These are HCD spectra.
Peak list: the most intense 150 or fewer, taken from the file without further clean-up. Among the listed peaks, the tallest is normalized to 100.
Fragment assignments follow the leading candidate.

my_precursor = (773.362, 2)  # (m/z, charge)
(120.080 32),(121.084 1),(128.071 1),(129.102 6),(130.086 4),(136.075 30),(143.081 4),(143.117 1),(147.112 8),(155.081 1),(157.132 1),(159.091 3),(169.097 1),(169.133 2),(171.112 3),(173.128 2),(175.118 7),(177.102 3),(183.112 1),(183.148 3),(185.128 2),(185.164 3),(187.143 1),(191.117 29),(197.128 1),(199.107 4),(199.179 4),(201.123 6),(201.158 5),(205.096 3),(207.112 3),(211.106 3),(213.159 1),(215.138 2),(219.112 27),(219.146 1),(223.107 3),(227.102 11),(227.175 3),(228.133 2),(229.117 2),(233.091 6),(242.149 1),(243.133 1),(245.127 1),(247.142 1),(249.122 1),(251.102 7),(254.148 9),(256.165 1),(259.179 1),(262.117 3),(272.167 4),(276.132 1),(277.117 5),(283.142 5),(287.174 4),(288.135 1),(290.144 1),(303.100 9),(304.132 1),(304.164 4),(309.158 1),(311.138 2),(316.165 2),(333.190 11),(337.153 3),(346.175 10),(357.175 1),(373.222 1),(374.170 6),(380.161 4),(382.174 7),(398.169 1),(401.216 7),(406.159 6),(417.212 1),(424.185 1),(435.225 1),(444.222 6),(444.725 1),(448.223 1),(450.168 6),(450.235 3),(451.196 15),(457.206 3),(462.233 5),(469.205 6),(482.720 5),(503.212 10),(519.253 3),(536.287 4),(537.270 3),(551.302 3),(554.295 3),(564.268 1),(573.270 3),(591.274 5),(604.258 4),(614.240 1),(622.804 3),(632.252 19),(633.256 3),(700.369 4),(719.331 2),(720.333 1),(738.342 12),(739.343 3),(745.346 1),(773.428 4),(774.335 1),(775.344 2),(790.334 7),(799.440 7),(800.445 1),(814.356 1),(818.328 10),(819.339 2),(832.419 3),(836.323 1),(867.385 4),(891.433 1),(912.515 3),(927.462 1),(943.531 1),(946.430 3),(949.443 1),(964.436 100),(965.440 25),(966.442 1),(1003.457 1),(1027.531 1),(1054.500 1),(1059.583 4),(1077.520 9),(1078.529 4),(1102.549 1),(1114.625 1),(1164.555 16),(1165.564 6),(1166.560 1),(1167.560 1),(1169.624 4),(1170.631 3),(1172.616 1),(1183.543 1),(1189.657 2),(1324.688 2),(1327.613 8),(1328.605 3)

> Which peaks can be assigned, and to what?
120.080  F immonium
121.084  F immonium 13C
129.102  y1-H2O
130.086  y1-NH3
136.075  Y immonium
147.112  y1
159.091  W immonium
173.128  int SL-CO
183.112  int SL-H2O
191.117  a2
199.107  int PE-CO
201.123  int SL
219.112  b2
223.107  int YS-CO
227.102  int PE
233.091  int YS-H2O
249.122  int EF-CO
251.102  int YS
277.117  int EF
283.142  int FY-CO
311.138  int FY
316.165  y2-NH3
333.190  y2
374.170  int PEF
380.161  int FYS-H2O
382.174  b3
398.169  int FYS
406.159  int EFE
444.222  y3-H2O
451.196  b4-H2O
462.233  y3
469.205  b4
482.720  y7++
503.212  int PEFE
591.274  y4
632.252  int PEFEE
633.256  int PEFEE 13C
738.342  y5
739.343  y5 13C
818.328  int PEFEEW
819.339  int PEFEEW 13C
867.385  y6
946.430  y7-H2O
964.436  y7
965.440  y7 13C
966.442  y7 13C2
1077.520  y8
1078.529  y8 13C
1164.555  y9
1165.564  y9 13C
1166.560  y9 13C2
1167.560  y9 13C3
1327.613  y10
1328.605  y10 13C

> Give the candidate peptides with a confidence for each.
AFYSLPEFEEWK
Probability correct: 0.99

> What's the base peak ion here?
m/z 964.436 corresponds to y7, i.e. the last 7 residues (PEFEEWK), charge 1+.

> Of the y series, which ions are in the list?
y1, y2, y3, y4, y5, y6, y7, y8, y9 and y10.

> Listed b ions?
b2, b3 and b4.

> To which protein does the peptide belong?
DNA topoisomerase 2-alpha (TOP2A, P11388), residues 588 to 599.